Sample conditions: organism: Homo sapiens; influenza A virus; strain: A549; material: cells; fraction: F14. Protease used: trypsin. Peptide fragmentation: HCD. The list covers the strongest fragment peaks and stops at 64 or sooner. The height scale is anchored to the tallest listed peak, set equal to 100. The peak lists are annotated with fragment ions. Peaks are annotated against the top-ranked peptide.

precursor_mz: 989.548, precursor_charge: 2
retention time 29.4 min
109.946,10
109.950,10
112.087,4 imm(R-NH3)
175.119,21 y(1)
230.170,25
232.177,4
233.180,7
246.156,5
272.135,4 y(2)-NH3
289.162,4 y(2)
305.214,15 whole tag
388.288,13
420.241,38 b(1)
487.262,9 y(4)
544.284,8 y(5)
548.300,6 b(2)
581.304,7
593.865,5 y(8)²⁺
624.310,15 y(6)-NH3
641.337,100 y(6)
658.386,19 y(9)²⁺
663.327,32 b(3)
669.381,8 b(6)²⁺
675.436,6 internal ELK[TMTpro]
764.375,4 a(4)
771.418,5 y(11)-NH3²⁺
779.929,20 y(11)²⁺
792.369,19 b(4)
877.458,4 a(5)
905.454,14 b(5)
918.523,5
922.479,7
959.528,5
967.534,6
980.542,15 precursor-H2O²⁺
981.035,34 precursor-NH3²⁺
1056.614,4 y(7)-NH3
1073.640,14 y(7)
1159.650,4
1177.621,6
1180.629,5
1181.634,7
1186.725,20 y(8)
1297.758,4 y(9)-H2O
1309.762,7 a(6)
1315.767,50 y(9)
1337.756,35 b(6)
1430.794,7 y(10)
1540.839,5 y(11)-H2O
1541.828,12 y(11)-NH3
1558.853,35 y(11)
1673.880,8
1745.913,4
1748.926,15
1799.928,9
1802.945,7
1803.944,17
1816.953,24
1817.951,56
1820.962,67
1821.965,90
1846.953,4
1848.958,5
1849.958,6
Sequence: [TMTpro]-DQDELK[TMTpro]PGPTNR (confidence 99%)
Mods: a TMTpro tag on the N-terminus and a TMTpro tag on K6
Share of listed intensity explained: 58%
Bond coverage: 10 of 11
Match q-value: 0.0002
Protein match: Scaffold attachment factor B2 (SAFB2, Q14151)
Protein positions: 546-557
Taxon: Homo sapiens
Measured neutral mass: 1977.081 Da